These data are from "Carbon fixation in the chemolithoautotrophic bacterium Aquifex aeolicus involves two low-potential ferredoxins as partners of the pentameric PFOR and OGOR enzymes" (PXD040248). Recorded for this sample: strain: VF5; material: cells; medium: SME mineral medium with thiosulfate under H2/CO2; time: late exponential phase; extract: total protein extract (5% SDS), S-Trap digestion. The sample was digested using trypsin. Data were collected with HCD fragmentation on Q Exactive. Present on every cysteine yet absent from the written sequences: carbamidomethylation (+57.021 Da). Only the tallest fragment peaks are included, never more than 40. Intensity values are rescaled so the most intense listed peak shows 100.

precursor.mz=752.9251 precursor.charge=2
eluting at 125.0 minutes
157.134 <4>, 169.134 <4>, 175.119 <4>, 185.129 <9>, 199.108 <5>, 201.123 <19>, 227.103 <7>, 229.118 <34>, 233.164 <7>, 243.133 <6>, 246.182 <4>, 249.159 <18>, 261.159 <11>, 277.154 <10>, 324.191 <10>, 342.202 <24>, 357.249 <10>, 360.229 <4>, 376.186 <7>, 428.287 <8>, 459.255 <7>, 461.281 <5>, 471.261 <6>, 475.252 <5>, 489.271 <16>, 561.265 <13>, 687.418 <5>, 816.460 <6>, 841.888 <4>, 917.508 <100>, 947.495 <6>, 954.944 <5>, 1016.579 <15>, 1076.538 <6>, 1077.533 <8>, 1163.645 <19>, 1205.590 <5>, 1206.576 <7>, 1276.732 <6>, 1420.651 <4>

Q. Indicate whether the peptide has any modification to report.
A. No, none to report.

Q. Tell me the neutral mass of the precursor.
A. Using (m/z − 1.00728) × 2, the mass is 1503.836 Da.

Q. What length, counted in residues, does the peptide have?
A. It contains 13 residues.

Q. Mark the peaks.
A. 357.249 = y3 +PLK; 428.287 = y4 +A; 917.508 = y8; 459.255 = y8^2+; 1016.579 = y9 +V; 1163.645 = y10 +F; 1276.732 = y11 +I; 229.118 = b2 +EV; 342.202 = b3 +I; 489.271 = b4 +F; 324.191 = b3-H2O; 471.261 = b4-H2O; 201.123 = a2; 199.108 = int. PT; 233.164 = int. IF-CO; 261.159 = int. IF; 360.229 = int. VIF; 561.265 = int. PTYQA

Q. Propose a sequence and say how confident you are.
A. {"EVIFVPTYQAPLK": 0.99}

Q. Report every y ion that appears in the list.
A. y3, y4, y8, y9, y10 and y11.